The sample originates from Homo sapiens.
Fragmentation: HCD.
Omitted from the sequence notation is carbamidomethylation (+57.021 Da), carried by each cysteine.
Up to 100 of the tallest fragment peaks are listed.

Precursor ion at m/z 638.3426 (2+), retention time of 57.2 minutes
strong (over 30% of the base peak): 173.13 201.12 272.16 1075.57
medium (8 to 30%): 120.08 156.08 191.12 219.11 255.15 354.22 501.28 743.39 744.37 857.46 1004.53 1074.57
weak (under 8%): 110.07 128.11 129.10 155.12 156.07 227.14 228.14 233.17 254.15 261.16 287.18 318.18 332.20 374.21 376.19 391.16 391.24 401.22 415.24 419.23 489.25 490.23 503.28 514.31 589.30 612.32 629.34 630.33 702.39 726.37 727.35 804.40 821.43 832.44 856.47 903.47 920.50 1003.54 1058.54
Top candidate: TVAFLNQ(deam)FVVH
Match probability: 70%
Other possibilities: TVAFLN(deam)QFVVH (25%)
The peaks do not settle the modification site.
Source protein: WASH complex subunit 3 (WASHC3, Q9Y3C0) | Location: 26-36 | Organism: Homo sapiens | Observed mass: 1274.671 Da
Marked peaks (top candidate):
110.07 → imm. H
120.08 → imm. F
156.08 → y1
173.13 → a2
191.12 → int. AF-CO
201.12 → b2
219.11 → int. AF
228.14 → int. LN
233.17 → int. FL-CO
254.15 → b3-H2O
255.15 → y2
261.16 → int. FL
272.16 → b3
318.18 → int. VAF
332.20 → int. AFL
354.22 → y3
376.19 → int. Q(deam)FV
391.16 → int. NQ(deam)F
391.24 → a4
401.22 → b4-H2O
419.23 → b4
490.23 → int. NQ(deam)FV
501.28 → y4
514.31 → b5-H2O
629.34 → prec-H2O 2+
630.33 → y5
727.35 → y6-NH3
744.37 → y6
857.46 → y7
1003.54 → b9-H2O
1004.53 → y8
1058.54 → y9-NH3
1075.57 → y9